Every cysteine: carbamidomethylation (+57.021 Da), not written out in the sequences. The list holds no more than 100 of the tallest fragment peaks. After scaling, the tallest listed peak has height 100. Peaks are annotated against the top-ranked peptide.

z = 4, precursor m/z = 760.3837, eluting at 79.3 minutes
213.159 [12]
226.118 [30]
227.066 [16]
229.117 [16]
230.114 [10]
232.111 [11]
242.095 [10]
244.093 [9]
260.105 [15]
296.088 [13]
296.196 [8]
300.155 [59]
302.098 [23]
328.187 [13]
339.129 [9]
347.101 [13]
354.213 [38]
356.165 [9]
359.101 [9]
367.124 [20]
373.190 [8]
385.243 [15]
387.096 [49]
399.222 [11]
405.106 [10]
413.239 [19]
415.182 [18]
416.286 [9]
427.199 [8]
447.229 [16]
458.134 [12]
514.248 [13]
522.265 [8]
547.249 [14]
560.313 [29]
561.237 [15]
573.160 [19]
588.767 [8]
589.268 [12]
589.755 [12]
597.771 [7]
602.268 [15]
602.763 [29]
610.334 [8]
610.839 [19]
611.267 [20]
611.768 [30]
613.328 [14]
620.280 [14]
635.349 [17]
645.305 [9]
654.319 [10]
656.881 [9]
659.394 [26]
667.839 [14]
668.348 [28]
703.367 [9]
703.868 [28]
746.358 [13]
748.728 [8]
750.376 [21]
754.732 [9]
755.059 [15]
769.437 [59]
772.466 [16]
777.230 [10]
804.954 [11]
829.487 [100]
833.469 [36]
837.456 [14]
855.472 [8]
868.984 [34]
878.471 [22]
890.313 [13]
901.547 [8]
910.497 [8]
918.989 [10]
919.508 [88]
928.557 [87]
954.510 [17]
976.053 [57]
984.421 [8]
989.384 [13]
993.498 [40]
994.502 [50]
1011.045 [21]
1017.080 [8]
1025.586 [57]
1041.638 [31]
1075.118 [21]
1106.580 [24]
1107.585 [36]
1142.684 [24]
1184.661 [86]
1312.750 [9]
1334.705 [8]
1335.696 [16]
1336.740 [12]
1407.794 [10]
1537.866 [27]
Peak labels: 416.29 [y4+] | 901.55 [y8+] | 1184.66 [y11+ +PGE] | 1312.75 [y12+ +K] | 656.88 [y12++] | 1537.87 [y14+ +PQ] | 769.44 [y14++] | 804.95 [y15++ +A] | 833.47 [y16++ +G] | 868.98 [y17++ +A] | 919.51 [y18++ +T] | 976.05 [y19++ +I] | 1025.59 [y20++ +V] | 1075.12 [y21++ +V] | 405.11 [b3+ +EDC] | 777.23 [b7+] | 890.31 [b8+ +L] | 989.38 [b9+ +V] | 910.50 [y18-H2O++] | 1017.08 [y20-NH3++] | 227.07 [b2-H2O+] | 387.10 [b3-H2O+] | 458.13 [b4-H2O+] | 573.16 [b5-H2O+] | 226.12 [internal GAP] | 230.11 [internal TAG] | 300.16 [internal ADL] | 302.10 [internal DAD] | 328.19 [internal DLV] | 347.10 [internal DCA] | 354.21 [internal PQK] | 385.24 [internal VITA] | 399.22 [internal ADLV] | 415.18 [internal DADL]
Likeliest peptide: EDCADADLVVITAGAPQKPGETRLDLVGK 90%
Molecular formula: C129H216N36O46S | Theoretical neutral mass: 3037.5390 Da | Precursor mass error: -11.0 ppm | From protein: L-lactate dehydrogenase (ldh, P26283) | Organism: Streptococcus mutans | Cleavage: one end was not made by the enzyme

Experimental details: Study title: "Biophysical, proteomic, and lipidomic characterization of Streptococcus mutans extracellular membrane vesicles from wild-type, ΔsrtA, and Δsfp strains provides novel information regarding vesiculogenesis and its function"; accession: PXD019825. Sample organism: Streptococcus mutans serotype C. Experimental condition: material: cytoplasmic membrane; medium: Terleckyj defined medium; genotype: wild type. Digested with trypsin. For these measurements the instrument was Q Exactive HF.